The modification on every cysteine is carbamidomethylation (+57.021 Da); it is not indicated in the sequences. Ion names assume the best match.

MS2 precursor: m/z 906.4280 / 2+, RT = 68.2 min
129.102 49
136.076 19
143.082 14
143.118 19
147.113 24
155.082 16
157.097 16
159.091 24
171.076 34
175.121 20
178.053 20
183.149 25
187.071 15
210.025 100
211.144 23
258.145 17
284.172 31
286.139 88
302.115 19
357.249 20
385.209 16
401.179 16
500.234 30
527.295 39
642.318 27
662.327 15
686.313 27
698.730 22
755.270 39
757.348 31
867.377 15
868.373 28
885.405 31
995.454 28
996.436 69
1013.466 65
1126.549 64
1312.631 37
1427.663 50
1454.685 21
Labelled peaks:
286.139	b3
996.436	y9-NH3
1013.466	y9
1126.549	y10
1427.663	y12
129.102	y1-H2O
527.295	y5
1312.631	y11
757.348	y7
284.172	y2
885.405	y8
500.234	b5
868.373	y8-NH3
995.454	y9-H2O
642.318	y6
686.313	b6
159.091	immonium W
147.113	y1
302.115	internal DW
258.145	a3
401.179	internal VDW
385.209	b4
187.071	b2
Potential peptides: {"ADVVDWIQQDDGSVHK": "99%"}
Mods: none | Elemental formula: C78H118N22O28 | Error: -3.9 ppm | Explained intensity: 65% | Bond coverage: 12 of 15 | Source protein: Protein-glutamine gamma-glutamyltransferase 2 (TGM2, P21980) | Stretches of unproven order: A1-D2, G12-V14

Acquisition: The specimen is from Homo sapiens. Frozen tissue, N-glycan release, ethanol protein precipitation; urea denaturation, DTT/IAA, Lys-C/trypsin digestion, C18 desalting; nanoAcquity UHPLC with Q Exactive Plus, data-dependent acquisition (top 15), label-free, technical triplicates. Peptides were fragmented with HCD.